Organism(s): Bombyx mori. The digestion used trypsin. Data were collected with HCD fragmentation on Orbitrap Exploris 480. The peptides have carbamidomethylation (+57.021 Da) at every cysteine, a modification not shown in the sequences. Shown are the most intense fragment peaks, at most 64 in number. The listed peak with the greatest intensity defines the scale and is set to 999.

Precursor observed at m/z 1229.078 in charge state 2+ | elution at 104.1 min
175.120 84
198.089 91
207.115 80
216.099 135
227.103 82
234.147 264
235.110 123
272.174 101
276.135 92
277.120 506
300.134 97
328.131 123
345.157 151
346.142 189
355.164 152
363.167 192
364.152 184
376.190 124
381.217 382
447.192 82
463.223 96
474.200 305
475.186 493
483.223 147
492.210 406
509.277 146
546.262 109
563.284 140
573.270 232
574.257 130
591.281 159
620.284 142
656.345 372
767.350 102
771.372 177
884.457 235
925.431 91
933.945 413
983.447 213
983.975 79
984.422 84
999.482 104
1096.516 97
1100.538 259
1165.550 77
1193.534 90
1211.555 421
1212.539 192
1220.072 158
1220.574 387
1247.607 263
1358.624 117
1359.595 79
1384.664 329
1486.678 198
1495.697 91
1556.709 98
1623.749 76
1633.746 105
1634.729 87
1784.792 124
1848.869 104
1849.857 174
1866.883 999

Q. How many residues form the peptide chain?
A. The peptide is 20 residues long.

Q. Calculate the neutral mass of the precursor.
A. Computed: 2456.141 Da. Method: (m/z − 1.00728) × 2.

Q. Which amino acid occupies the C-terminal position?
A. Lysine (K)

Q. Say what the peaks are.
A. 198.089: b2-H2O, 207.115: int SF-CO, 216.099: b2, 227.103: int PE, 234.147: y2, 235.110: int SF, 276.135: int FQ, 277.120: int FE, 345.157: b3-H2O, 346.142: b3-NH3, 355.164: int PEQ, 363.167: b3, 364.152: int SFE, 376.190: int FEV, 381.217: y3, 463.223: int SFEV, 474.200: b4-H2O, 475.186: b4-NH3, 483.223: int PEQQ, 492.210: b4, 509.277: y4, 563.284: a5, 573.270: b5-H2O, 574.257: b5-NH3, 591.281: b5, 620.284: int PEQQH, 656.345: y5, 767.350: int PEQQHF, 771.372: y6, 884.457: y7, 925.431: y15-NH3²⁺, 933.945: y15²⁺, 999.482: y8, 1100.538: y9, 1193.534: b10-NH3, 1220.072: precursor-H2O²⁺, 1220.574: precursor-NH3²⁺, 1247.607: y10, 1384.664: y11, 1495.697: y12-NH3, 1623.749: y13-NH3, 1784.792: b15-NH3, 1848.869: y15-H2O, 1849.857: y15-NH3, 1866.883: y15

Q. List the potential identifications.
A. QSFEVPEQQHFTDLDFQFSK
Confidence in the match: 0.99